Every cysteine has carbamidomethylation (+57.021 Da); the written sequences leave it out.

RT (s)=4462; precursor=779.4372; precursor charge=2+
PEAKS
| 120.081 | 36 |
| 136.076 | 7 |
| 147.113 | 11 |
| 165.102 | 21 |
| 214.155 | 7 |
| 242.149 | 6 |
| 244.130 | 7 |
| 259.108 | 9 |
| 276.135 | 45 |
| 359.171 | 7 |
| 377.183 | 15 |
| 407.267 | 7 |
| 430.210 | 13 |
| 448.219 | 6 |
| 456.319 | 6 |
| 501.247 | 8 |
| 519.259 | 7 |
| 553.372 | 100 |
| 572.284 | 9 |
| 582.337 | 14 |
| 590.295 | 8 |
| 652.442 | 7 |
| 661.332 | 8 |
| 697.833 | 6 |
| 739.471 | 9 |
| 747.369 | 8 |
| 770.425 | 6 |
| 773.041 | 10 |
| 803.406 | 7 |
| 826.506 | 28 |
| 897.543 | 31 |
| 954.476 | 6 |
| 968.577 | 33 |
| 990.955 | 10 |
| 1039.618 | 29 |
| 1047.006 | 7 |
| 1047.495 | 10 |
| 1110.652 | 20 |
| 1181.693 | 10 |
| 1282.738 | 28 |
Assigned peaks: 147.113 -> y1 +K | 456.319 -> y4 +PLV | 553.372 -> y5 +P | 652.442 -> y6 +V | 739.471 -> y7 +S | 826.506 -> y8 +S | 897.543 -> y9 +A | 968.577 -> y10 +A | 1039.618 -> y11 +A | 1110.652 -> y12 +A | 1181.693 -> y13 +A | 1282.738 -> y14 +T | 276.135 -> b2 +FQ | 377.183 -> b3 +T | 448.219 -> b4 +A | 519.259 -> b5 +A | 590.295 -> b6 +A | 661.332 -> b7 +A | 259.108 -> b2-NH3 | 359.171 -> b3-H2O | 430.210 -> b4-H2O | 501.247 -> b5-H2O | 572.284 -> b6-H2O | 770.425 -> parent-H2O^2 | 244.130 -> int(TAA) | 407.267 -> int(VPPL) | 120.081 -> imm(F)
Best candidate: FQTAAAAASSVPPLVK (prob. 99%)
Chemical formula: C71H116N18O21
Monoisotopic mass: 1556.8562 Da
Precursor error: +2.3 ppm
Explained intensity: 81%
Observed mass: 1556.860 Da
Order taken from the database: F1-Q2, P13-V15

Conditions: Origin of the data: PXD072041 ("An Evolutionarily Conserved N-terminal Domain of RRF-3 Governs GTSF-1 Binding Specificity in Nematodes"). The study's record names Caenorhabditis briggsae and Pristionchus pacificus. Experimental condition: material: whole animals (gravid adults); genotype: wild type; treatment: IgG control (rabbit IgG); time: adult; extract: immunoprecipitation. Digestion: trypsin. Data were collected with HCD fragmentation on Q Exactive Plus.